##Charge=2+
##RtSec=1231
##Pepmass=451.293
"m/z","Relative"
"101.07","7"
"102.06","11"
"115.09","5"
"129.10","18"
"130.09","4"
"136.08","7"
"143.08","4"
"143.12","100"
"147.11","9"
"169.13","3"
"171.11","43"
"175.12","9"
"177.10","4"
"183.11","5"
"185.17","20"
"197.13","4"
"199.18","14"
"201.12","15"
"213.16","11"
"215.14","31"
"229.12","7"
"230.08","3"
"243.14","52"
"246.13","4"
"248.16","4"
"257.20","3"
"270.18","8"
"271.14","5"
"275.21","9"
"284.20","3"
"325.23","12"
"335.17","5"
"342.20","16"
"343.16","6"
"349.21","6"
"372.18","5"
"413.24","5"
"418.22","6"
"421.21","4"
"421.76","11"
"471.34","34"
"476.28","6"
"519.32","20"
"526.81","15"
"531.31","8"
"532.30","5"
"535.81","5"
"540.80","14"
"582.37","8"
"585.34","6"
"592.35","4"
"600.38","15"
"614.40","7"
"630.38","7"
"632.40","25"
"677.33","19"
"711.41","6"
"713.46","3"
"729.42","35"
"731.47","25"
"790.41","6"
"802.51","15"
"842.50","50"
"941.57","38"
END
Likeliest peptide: VAVLGLTTK
How sure: 99%
Other possibilities: none in contention
PTMs: none
Monoisotopic mass: 900.5644 Da
Bonds covered: 7 of 8
Taxon: Acididesulfobacillus acetoxydans
Neutral mass: 900.571 Da
Assigned peaks:
147.11  y1
248.16  y2
349.21  y3
519.32  y5
632.40  y6
731.47  y7
802.51  y8
171.11  b2
270.18  b3
129.10  y1-H2O
130.09  y1-NH3
713.46  y7-H2O
143.12  a2
Probably mixed in: AVIEVLEEPVKK [z=3] - y2 275.21, b3 284.20, b4 413.24, y5 600.38, y6 729.42, y7 842.50, y8 941.57

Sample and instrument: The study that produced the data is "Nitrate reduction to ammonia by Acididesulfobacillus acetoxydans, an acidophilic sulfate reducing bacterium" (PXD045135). Sample organism: Acididesulfobacillus acetoxydans. Sample details: strain: DSM 29876; material: cells; medium: anoxic basal medium with glycerol and yeast extract; time: mid-exponential phase; treatment: nitrate as electron acceptor (20 mM nitrate). Digestion was done with trypsin. Setup: Orbitrap Exploris 480, HCD.